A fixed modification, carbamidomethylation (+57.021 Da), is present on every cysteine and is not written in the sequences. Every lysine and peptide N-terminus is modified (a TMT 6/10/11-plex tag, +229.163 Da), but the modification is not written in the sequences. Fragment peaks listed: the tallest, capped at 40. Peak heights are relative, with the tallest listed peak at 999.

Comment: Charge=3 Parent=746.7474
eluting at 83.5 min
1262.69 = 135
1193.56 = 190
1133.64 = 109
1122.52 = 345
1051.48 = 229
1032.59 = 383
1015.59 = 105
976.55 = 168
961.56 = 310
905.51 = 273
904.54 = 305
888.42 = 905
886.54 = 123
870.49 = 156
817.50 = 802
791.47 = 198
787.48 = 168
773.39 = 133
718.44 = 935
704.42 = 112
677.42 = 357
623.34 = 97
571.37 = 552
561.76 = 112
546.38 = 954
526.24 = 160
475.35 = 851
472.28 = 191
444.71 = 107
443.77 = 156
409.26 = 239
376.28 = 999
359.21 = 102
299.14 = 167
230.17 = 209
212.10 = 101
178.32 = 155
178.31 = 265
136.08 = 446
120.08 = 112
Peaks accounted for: y1 at 376.28 | y2 at 475.35 | y3 at 546.38 | y4 at 677.42 | y5 at 791.47 | y6 at 905.51 | y7 at 976.55 | b1 at 359.21 | b3 at 571.37 | b4 at 718.44 | b5 at 817.50 | b6 at 904.54 | b7 at 961.56 | b8 at 1032.59 | b9 at 1133.64 | b10 at 1262.69 | imm. F at 120.08 | intact tag at 230.17
Proposed peptide: EIVFVSGATEANNMAVK
Estimated confidence: 99%
Molecular formula: C93[13C]8H166N22[15N]2O30S
Intensity explained: 62%
Bonds covered: 15 of 16
Order not fixed by the main ion series: I2-V3

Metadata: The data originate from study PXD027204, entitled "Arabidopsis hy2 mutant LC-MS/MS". Sample organism: Arabidopsis thaliana. Recorded for this sample: strain: Col-4; material: seedlings; genotype: wild type; medium: half-strength Murashige and Skoog, 1% sucrose, agar; fraction: 5. Proteins were subjected to digestion with trypsin. The instrument was Orbitrap Fusion Lumos, and the fragmentation method was HCD.